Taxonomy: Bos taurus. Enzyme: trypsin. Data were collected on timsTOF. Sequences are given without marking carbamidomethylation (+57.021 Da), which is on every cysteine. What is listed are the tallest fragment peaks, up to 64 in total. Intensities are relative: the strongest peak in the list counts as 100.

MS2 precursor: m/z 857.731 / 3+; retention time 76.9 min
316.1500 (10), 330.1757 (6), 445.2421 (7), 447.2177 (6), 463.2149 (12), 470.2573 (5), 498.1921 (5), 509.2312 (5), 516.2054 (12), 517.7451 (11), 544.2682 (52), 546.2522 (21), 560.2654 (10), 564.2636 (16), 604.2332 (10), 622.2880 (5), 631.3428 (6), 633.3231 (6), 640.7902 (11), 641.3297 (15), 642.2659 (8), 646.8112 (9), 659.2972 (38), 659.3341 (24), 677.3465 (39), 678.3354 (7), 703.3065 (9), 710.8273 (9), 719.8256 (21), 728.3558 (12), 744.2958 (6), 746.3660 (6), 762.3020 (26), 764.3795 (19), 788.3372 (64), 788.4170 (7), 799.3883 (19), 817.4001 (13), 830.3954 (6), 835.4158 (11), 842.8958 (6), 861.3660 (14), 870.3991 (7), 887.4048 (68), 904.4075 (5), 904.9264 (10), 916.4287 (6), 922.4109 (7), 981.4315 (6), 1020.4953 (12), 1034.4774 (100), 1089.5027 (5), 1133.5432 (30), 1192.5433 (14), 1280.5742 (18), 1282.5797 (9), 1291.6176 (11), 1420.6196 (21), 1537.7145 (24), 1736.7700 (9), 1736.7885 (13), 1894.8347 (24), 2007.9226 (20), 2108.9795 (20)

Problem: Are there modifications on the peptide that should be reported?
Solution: Yes. On the peptide: oxidation on M14.

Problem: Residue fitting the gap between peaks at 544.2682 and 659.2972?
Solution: Taking the difference yields 115.0290, in agreement with aspartate (D), residue mass 115.0269.

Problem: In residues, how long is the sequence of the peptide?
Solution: It has 24 residues.

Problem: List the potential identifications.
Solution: FTVDTISAGQGDVM[Oxidation]VFVEDPEGNK 0.99

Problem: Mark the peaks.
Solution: 447.2177 [y4+]; 544.2682 [y5+]; 659.2972 [y6+]; 788.3372 [y7+]; 887.4048 [y8+]; 1034.4774 [y9+]; 517.7451 [y9++]; 1133.5432 [y10+]; 1280.5742 [y11+]; 640.7902 [y11++]; 904.4075 [y17++]; 1894.8347 [y18+]; 2007.9226 [y19+]; 2108.9795 [y20+]; 463.2149 [b4+]; 564.2636 [b5+]; 677.3465 [b6+]; 764.3795 [b7+]; 835.4158 [b8+]; 1020.4953 [b10+]; 1192.5433 [b12+]; 1291.6176 [b13+]; 1537.7145 [b15+]; 642.2659 [y6-NH3+]; 509.2312 [y9-NH3++]; 330.1757 [b3-H2O+]; 546.2522 [b5-H2O+]; 659.3341 [b6-H2O+]; 746.3660 [b7-H2O+]; 817.4001 [b8-H2O+]; 316.1500 [internal-TVD]

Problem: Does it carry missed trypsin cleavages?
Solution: No.